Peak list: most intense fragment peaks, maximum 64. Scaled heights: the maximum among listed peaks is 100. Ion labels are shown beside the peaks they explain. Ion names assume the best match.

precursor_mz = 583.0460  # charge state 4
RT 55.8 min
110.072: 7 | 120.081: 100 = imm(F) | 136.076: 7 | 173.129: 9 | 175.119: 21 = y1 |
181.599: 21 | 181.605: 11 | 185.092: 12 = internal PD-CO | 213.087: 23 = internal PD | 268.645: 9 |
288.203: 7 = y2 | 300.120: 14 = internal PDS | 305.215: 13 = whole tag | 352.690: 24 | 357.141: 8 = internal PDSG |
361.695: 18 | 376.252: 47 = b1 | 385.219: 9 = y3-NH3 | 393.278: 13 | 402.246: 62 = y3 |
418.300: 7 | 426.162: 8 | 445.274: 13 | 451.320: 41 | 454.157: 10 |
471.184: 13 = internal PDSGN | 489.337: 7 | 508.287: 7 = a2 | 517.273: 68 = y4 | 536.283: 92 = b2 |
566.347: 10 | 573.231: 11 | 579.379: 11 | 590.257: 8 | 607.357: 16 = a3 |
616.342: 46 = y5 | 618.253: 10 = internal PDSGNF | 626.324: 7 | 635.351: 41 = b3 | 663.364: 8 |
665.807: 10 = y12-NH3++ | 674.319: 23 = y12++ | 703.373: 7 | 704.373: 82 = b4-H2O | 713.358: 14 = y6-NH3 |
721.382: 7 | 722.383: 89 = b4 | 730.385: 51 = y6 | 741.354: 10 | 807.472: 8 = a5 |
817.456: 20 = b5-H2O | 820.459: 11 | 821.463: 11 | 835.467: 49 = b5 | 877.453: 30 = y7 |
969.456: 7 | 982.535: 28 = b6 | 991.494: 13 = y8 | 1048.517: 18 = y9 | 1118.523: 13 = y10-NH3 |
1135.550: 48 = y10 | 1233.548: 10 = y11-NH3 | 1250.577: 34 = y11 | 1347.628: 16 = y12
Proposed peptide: (tmtpro)-AC(cam)VSIFPDSGNFNVDNIR
Certainty: very strong
Modifications: a TMTpro tag on the N-terminus and carbamidomethylation on C2
Elemental formula: C95[13C]7H158N26[15N]2O32S
Theoretical neutral mass: 2328.1493 Da
Matched intensity: 79%
Backbone bonds with an ion: 17 of 17
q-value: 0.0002
Species: Mus musculus
Neutral mass: 2328.155 Da
Cleavage: one end was not made by the enzyme
Residues the ladder does not order: none

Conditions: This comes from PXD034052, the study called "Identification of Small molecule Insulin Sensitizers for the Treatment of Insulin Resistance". The sample analysed here came from Mus musculus. The sample: multiplex: pooled TMTpro-16plex channels of mixed experimental conditions. The protease used was trypsin. Fragmentation was carried out by HCD, with Orbitrap Eclipse as the instrument.